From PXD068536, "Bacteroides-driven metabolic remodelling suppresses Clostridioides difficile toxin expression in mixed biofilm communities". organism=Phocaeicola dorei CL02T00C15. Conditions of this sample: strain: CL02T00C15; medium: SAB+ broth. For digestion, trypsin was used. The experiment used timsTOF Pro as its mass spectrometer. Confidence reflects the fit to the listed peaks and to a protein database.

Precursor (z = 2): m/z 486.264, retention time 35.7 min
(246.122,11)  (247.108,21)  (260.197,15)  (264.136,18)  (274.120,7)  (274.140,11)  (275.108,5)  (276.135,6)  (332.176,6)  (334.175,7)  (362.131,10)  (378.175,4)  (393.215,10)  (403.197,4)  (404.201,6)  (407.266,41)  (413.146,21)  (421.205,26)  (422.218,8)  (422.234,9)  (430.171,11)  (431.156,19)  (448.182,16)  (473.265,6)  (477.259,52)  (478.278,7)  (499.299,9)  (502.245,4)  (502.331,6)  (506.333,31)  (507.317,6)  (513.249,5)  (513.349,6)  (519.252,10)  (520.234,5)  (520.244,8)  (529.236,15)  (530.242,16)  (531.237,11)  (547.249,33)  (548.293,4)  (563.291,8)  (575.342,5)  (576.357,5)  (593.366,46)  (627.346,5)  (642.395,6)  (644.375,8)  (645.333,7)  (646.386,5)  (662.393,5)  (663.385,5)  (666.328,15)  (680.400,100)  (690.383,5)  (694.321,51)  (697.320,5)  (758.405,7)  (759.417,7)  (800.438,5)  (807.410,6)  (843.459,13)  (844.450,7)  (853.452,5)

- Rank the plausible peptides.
  QYSSVFIK (confidence 0.99)

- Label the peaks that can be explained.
  y2 +IK 260.197
y3 +F 407.266
y4 +V 506.333
y5 +S 593.366
y6 +S 680.400
y7 +Y 843.459
y7 2+ 422.234
y6-H2O 662.393
b2-H2O 274.120
b3-NH3 362.131
b4-H2O 448.182
b5-H2O 547.249
b6-H2O 694.321
b7-H2O 807.410
a2 264.136
p-H2O 2+ 477.259
int(SSV) 274.140
int(SVF) 334.175
int(SSVF) 421.205

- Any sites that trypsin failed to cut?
  Zero missed sites.

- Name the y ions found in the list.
  y2, y3, y4, y5, y6 and y7.

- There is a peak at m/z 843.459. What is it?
  m/z 843.459 is labelled y7, which refers to the last 7 residues (YSSVFIK), charge 1+.